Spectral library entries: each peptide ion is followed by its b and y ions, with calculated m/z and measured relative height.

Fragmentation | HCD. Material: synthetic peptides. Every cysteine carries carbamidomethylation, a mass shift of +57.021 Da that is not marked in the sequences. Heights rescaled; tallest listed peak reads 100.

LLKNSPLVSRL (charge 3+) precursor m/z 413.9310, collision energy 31
{132.102, 1} (y1), {227.175, 4} (b2), {288.203, 2} (y2),
{327.203, 7} (b6++), {342.724, 5} (y6++), {375.235, 36} (y3),
{443.261, 3} (y8++), {469.313, 2} (b4), {474.303, 100} (y4),
{507.309, 9} (y9++), {556.345, 20} (b5), {563.851, 2} (y10++),
{587.388, 27} (y5), {653.398, 2} (b6), {684.440, 14} (y6),
{766.482, 2} (b7), {771.472, 8} (y7), {885.515, 18} (y8)

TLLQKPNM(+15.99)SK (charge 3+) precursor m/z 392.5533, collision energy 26
{147.113, 6} (y1), {215.139, 32} (b2), {234.145, 3} (y2),
{296.642, 2} (y5++), {360.689, 12} (y6++), {381.180, 2} (y3),
{424.718, 12} (y7++), {481.260, 100} (y8++), {495.223, 4} (y4),
{537.802, 20} (y9++), {592.276, 87} (y5), {720.371, 53} (y6),
{848.429, 6} (y7)

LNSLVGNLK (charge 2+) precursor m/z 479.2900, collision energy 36
{147.113, 18} (y1), {228.134, 50} (b2), {260.197, 24} (y2),
{315.166, 31} (b3), {374.240, 18} (y3), {431.261, 95} (y4),
{530.330, 100} (y5), {584.340, 5} (b6), {643.414, 23} (y6),
{698.383, 3} (b7), {730.446, 56} (y7), {844.489, 23} (y8)

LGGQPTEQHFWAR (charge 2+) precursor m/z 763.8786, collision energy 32
{171.113, 23} (b2), {175.119, 13} (y1), {228.134, 7} (b3),
{246.156, 12} (y2), {356.193, 17} (b4), {432.235, 19} (y3),
{487.236, 2} (y7++), {537.759, 8} (y8++), {579.304, 18} (y4),
{586.286, 45} (y9++), {641.304, 7} (b11++), {678.826, 2} (y11++),
{683.336, 2} (b7), {707.337, 6} (y12++), {716.363, 22} (y5),
{844.421, 19} (y6), {948.453, 3} (b9), {973.464, 10} (y7),
{1074.512, 14} (y8), {1095.522, 2} (b10), {1171.564, 100} (y9),
{1281.601, 1} (b11), {1299.623, 2} (y10), {1413.666, 2} (y12)

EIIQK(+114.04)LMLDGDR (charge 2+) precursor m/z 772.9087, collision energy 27
{175.119, 18} (y1), {243.134, 45} (b2), {347.167, 38} (y3),
{356.218, 23} (b3), {462.194, 45} (y4), {484.277, 30} (b4),
{575.278, 53} (y5), {595.303, 40} (y9++), {651.845, 97} (y10++),
{706.319, 81} (y6), {708.387, 11} (y11++), {726.414, 13} (b5),
{819.403, 100} (y7), {839.499, 20} (b6), {970.539, 12} (b7),
{1061.541, 93} (y8), {1189.599, 65} (y9), {1302.683, 89} (y10)

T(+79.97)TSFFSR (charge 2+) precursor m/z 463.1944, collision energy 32
{175.119, 9} (y1), {262.151, 24} (y2), {278.648, 2} (y4++),
{283.069, 2} (b2), {409.219, 100} (y3), {556.288, 40} (y4),
{643.320, 26} (y5), {744.367, 7} (y6)